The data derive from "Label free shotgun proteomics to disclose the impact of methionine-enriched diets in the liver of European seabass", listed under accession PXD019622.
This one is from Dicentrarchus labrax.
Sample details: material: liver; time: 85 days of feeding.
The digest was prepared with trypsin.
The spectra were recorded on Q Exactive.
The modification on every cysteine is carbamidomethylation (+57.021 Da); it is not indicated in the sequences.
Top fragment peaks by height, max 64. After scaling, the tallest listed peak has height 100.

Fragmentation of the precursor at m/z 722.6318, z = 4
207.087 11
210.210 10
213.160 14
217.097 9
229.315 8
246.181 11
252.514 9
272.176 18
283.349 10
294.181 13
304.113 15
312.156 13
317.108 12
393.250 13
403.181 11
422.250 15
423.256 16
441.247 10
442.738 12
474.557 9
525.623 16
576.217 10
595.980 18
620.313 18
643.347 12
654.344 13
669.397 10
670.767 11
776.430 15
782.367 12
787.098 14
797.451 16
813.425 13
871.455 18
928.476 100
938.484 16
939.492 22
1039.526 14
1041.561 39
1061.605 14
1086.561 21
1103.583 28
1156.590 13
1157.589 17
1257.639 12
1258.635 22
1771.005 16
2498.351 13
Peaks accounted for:
272.18,y2
643.35,y5
928.48,y7
1041.56,y8
813.43,y20+++
1103.58,b10
1086.56,b10-NH3
312.16,int PDV
654.34,int PSLLQD
Leading candidate: VVNHPSLLQDPDVREFLEREELPR
Probability correct: 90%
PTMs: none; Theoretical neutral mass: 2886.4988 Da; Mass error: -0.2 ppm; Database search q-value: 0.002; Protein: Sorting nexin-1 (snx1a, A0A8C4IS51); Residues: 527-550; Neutral mass: 2886.498 Da; Order taken from the database: V1-H4, P5-D10, P11-F16, E18-R19, E20-L22, P23-R24